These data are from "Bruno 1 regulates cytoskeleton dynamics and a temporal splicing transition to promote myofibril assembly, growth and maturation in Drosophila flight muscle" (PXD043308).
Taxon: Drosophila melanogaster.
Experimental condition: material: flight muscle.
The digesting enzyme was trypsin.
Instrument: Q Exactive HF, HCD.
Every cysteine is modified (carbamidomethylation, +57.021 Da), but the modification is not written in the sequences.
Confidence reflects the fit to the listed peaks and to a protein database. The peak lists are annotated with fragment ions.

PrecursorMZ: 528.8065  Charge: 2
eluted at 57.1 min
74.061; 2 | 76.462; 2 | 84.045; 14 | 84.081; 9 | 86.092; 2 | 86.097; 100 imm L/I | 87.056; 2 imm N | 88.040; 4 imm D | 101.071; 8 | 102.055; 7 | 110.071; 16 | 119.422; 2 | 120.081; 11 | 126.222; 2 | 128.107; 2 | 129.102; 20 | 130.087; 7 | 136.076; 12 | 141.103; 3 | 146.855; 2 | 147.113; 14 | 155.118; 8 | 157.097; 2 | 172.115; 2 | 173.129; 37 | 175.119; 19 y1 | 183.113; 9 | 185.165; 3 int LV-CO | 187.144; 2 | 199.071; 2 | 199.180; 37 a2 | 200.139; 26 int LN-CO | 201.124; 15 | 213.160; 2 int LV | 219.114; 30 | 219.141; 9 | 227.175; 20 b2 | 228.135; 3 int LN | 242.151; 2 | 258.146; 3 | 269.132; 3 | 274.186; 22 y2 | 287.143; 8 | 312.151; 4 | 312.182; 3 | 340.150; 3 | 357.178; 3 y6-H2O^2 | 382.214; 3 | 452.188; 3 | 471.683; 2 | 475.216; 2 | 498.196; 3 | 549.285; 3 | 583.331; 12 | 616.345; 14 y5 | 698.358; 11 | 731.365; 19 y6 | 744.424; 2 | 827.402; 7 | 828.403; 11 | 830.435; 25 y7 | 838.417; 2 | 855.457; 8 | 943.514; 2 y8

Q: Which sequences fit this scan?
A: LLVDLNDVR
Match probability: 0.99
Next best: none

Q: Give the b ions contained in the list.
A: b2.